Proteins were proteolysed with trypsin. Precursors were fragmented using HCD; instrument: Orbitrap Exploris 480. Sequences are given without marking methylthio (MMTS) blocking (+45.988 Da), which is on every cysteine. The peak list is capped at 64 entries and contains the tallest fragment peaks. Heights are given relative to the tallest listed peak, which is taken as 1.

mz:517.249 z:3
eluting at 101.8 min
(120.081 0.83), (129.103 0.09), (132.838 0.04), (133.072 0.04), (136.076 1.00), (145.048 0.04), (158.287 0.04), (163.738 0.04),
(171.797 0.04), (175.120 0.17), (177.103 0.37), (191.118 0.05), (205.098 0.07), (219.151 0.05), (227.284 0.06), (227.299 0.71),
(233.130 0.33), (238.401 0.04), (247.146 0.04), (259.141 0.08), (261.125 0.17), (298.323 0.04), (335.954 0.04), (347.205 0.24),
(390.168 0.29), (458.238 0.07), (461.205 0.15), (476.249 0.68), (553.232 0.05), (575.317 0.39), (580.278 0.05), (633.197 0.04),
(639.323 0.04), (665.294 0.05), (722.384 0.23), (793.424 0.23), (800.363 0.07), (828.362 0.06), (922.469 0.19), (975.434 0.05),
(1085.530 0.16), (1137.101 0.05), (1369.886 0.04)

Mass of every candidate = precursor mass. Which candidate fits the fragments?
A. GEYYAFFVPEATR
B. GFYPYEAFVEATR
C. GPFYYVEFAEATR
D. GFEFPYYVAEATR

It's B: GFYPYEAFVEATR. Per candidate, the matched b and y ions number 3 for A, 11 for B, 5 for C and 4 for D.

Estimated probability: 0.99
Marked peaks:
imm. Y: 136.08
imm. F: 120.08
y4: 476.25
y5: 575.32
a2: 177.10
internal-YP-CO: 233.13
internal-PYE: 390.17
y3: 347.21
y6: 722.38
y7: 793.42
y8: 922.47
y1: 175.12
internal-YP: 261.13
y9: 1085.53
internal-PYEA: 461.21
y2-NH3: 259.14
y4-H2O: 458.24
b2: 205.10
a7: 800.36
b7: 828.36
internal-FV-CO: 219.15
b8: 975.43
internal-YPYE: 553.23
internal-FV: 247.15